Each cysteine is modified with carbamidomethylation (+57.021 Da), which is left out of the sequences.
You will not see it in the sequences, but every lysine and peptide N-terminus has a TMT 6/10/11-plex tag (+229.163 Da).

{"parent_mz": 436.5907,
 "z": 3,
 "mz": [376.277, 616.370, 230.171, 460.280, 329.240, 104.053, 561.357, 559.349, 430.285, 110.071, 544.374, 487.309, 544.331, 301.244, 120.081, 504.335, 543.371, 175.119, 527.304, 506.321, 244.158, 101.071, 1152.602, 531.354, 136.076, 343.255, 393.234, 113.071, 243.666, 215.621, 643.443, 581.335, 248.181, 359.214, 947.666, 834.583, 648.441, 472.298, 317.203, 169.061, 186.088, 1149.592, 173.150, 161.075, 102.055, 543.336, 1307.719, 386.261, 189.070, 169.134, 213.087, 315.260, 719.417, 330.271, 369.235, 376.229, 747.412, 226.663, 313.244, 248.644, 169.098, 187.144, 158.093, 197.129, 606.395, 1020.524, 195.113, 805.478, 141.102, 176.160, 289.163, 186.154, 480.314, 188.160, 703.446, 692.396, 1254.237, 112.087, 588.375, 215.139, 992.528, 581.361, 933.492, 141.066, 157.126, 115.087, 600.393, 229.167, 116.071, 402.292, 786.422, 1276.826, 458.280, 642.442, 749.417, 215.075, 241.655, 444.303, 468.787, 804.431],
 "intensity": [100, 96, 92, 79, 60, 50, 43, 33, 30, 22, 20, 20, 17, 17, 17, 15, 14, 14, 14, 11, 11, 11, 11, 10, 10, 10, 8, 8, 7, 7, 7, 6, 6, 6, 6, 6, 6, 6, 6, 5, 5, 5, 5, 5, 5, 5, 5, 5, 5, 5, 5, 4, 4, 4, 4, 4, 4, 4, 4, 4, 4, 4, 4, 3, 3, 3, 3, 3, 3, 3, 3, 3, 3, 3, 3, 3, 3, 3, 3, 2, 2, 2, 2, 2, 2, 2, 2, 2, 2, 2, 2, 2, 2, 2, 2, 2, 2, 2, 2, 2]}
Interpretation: VMVGMGQK, 0.99
PTMs: only the fixed ones
Elemental formula: C51[13C]8H104N12[15N]2O14S2
Calculated mass: 1306.7507 Da
Precursor mass error: -0.3 ppm
Share of listed intensity explained: 62%
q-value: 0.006
Observed mass: 1306.750 Da
Termini: one end was not made by the enzyme
Peak identities: y1 = 376.277, b4 = 616.370, intact tag = 230.171, b2 = 460.280, b1 = 329.240, imm(M) = 104.053, y3 = 561.357, b3 = 559.349, y2-NH3 = 487.309, y3-NH3 = 544.331, a1 = 301.244, y2 = 504.335, y2-NH3++ = 244.158, imm(Q) = 101.071, a3 = 531.354, internal GQ = 186.088, internal GM-CO = 161.075, internal GM = 189.070, a5 = 719.417, b5 = 747.412, internal GQ-CO = 158.093, y4 = 692.396, a4 = 588.375, b6-H2O = 786.422, y5 = 749.417, b6 = 804.431

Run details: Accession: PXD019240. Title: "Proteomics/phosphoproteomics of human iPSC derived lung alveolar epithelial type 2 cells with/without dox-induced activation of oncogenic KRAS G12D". Organism: Homo sapiens. Proteolysis was carried out with trypsin. Data were collected on Q Exactive HF-X. The software merged each recognised isotope cluster into one peak at charge 1.